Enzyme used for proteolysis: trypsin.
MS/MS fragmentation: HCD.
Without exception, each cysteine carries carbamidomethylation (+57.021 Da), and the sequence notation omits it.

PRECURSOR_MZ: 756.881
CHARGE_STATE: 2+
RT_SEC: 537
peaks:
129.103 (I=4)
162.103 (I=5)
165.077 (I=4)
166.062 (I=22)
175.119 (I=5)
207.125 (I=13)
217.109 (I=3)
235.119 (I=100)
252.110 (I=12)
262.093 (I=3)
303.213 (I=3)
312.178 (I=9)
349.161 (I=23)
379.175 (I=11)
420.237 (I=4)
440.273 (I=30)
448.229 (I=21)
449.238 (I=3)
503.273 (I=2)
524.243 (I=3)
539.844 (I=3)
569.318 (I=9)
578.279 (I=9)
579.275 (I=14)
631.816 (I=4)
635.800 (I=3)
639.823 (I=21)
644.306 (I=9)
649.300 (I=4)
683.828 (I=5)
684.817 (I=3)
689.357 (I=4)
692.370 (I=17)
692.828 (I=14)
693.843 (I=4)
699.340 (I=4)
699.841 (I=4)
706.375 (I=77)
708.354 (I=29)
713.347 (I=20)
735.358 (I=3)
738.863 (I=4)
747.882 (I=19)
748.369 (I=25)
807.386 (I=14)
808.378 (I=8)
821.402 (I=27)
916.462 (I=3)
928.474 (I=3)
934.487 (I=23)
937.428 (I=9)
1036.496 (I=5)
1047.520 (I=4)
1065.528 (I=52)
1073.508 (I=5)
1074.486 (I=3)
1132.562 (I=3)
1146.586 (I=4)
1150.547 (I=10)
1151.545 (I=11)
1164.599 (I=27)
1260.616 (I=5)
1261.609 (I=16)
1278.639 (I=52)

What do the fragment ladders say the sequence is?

Neutral mass 1511.747 Da (precursor m/z 756.881, 2+).

y ions: C-terminus first, starting mass water plus a proton (19.018):
y2 303.213: +284.195 = a mass that would fit K + R
y3 440.273: +137.060 = H
y4 569.318: +129.045 = E
y5 706.375: +137.057 = H
y6 821.402: +115.027 = D
y7 934.487: +113.085 = L/I
y8 1065.528: +131.041 = M
y9 1164.599: +99.071 = V
y10 1278.639: +114.040 = N
From the last y ion up to MH+: 234.12 = a mass that would fit A + Y, or F + S, or H + P

b series, read from the N-terminus, beginning at a proton (1.007):
b2 235.119: +234.112 = a mass that would fit A + Y, or F + S, or H + P
b3 349.161: +114.042 = N
b4 448.229: +99.068 = V
b5 579.275: +131.046 = M
b7 807.386: +228.111 = a mass that would fit D + L/I, or E + V, or M + P

Partial sequence: [234.112]NVMLDHEH[284.195]. I and L are not distinguished.

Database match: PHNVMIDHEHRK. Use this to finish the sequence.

- PH: calculated 234.112, observed 234.112
- RK: calculated 284.196, observed 284.195
Whole peptide: calculated 1511.742 Da, measured 1511.747.

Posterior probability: 99%
Explained peaks:
235.119 → b2
706.375 → y5
1065.528 → y8
1278.639 → y10
440.273 → y3
708.354 → y11(2+)
1164.599 → y9
821.402 → y6
748.369 → prec-NH3(2+)
934.487 → y7
349.161 → b3
448.229 → b4
639.823 → y10(2+)
747.882 → prec-H2O(2+)
1261.609 → y10-NH3
807.386 → b7
579.275 → b5
207.125 → a2
252.110 → internal-HN
569.318 → y4
1260.616 → y10-H2O
683.828 → b11(2+)
699.841 → y11-NH3(2+)
420.237 → a4
1146.586 → y9-H2O
129.103 → y1-H2O
689.357 → y5-NH3
1047.520 → y8-H2O
699.340 → y11-H2O(2+)
303.213 → y2
217.109 → b2-H2O